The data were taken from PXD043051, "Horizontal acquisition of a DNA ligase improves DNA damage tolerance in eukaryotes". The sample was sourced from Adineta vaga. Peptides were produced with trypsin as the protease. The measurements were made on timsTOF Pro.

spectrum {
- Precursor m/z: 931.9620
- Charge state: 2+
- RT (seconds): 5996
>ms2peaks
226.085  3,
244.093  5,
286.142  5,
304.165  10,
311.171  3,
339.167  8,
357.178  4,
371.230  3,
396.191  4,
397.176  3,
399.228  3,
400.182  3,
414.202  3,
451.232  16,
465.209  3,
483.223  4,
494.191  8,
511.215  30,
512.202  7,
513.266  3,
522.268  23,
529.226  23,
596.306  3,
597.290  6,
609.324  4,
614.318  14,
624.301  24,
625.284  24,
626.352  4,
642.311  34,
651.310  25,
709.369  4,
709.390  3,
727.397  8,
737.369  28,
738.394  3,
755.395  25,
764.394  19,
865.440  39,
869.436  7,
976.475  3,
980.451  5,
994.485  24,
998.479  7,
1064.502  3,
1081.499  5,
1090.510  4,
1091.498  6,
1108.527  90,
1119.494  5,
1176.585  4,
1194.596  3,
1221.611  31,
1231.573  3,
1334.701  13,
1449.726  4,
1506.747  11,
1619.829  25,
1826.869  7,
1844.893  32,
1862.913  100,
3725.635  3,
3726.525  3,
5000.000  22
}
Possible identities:
- ENLGDLINETLEAFER, about even
- ENIGDLINETLEAFER, about even
The sequence fits with Ile and with Leu.
Peak identities, taking the likeliest candidate:
* 1862.913 = prec
* 1108.527 = y9
* 865.440 = y7
* 642.311 = b6
* 1221.611 = y10
* 511.215 = b5-18
* 651.310 = y5
* 1619.829 = y14
* 755.395 = b7
* 625.284 = b6-17
* 624.301 = b6-18
* 994.485 = y8
* 529.226 = b5
* 522.268 = y4
* 764.394 = y6
* 451.232 = y3
* 614.318 = a6
* 1334.701 = y11
* 1506.747 = y13
* 304.165 = y2
* 727.397 = a7
* 339.167 = b3-18
* 998.479 = b9
* 512.202 = b5-17
* 869.436 = b8
* 1091.498 = y9-17
* 286.142 = int LGD
* 244.093 = b2
* 357.178 = b3
* 1449.726 = y12
* 1090.510 = y9-18
* 396.191 = b4-18
* 1194.596 = b11-18
* 226.085 = b2-18
* 414.202 = b4
* 976.475 = y8-18
* 400.182 = int NLGD
* 397.176 = b4-17